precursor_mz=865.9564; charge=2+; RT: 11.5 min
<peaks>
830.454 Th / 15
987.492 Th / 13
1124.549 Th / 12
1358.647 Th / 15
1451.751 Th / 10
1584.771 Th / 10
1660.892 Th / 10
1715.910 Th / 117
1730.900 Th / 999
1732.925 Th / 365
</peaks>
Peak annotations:
m/z 1730.900: parent
m/z 1358.647: b11
m/z 1584.771: b13
Match: LLAEC[Carbamidomethyl]EERDIELIK (low)

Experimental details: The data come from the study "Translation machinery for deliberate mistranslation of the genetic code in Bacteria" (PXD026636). Biological source: Escherichia coli. Experimental condition: material: affinity-purified GFP-mCherry reporter protein; extract: trypsin and chymotrypsin digest. The proteins were cleaved with trypsin. Instrument: timsTOF Pro.